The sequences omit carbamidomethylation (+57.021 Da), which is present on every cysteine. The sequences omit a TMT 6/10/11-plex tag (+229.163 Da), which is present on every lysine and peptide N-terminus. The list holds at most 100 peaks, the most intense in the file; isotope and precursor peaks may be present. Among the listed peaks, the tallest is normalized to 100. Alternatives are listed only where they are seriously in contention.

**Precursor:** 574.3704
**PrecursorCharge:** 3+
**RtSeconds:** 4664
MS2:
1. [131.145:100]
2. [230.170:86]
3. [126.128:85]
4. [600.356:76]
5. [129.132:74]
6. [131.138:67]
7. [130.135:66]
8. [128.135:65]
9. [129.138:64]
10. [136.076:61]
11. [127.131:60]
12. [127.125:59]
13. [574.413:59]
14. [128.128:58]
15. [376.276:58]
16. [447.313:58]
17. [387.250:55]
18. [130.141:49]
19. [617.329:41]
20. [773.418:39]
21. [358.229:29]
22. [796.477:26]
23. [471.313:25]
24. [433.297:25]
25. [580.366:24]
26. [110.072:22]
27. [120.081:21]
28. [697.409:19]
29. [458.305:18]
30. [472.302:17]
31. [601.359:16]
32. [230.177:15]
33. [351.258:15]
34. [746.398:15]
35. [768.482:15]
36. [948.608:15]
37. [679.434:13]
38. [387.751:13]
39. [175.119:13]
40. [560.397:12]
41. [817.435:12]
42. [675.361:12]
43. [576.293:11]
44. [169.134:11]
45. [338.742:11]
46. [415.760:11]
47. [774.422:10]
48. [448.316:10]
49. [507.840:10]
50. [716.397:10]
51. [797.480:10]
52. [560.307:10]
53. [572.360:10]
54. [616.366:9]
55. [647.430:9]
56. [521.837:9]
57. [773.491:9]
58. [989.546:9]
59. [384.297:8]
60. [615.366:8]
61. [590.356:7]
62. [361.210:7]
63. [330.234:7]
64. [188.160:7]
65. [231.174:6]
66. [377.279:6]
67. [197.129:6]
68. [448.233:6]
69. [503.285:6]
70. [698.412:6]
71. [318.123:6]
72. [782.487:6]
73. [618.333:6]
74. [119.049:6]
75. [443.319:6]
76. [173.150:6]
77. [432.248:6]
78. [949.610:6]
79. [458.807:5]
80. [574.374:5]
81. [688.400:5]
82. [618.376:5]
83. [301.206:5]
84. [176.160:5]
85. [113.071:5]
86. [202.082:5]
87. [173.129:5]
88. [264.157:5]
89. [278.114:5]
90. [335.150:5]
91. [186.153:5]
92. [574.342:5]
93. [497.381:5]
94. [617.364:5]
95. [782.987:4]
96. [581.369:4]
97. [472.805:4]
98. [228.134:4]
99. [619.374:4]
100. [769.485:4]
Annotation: 376.276 y1 +K; 433.297 y2 +G; 580.366 y3 +F; 679.434 y4 +V; 948.608 y7 +GLV; 301.206 b1 +A; 773.491 b3 +KD; 387.250 b3 2+; 415.760 b4 2+ +G; 472.302 b5 2+ +L; 521.837 b6 2+ +V; 120.081 F immonium; 230.170 intact tag; 126.128 reporter ion; 127.125 reporter ion; 127.131 reporter ion; 128.128 reporter ion; 128.135 reporter ion; 129.132 reporter ion; 129.138 reporter ion; 130.135 reporter ion; 130.141 reporter ion; 131.138 reporter ion; 131.145 reporter ion; 231.174 intact tag isotope; 377.279 y1 isotope; 387.751 b3 2+ isotope; 472.805 b5 2+ isotope; 581.369 y3 isotope; 949.610 y7 isotope
Putative peptide: AKDGLVVFGK
Certainty: 99%
Elemental formula: C72[13C]12H140N15[15N]3O19 | Intensity explained: 55% | Protein match: Secernin-1 (SCRN1, Q12765) | Residues: 17-26 | Precursor neutral mass: 1720.089 Da | Stretches of unproven order: K2-D3

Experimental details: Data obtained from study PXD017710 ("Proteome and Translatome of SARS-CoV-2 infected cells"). This sample is of Homo sapiens origin. Sample details: run type: fraction series; material: cells; fraction: 7. The protein sample was treated with trypsin for digestion. The mass spectrometer used was Q Exactive HF, with HCD as the fragmentation method.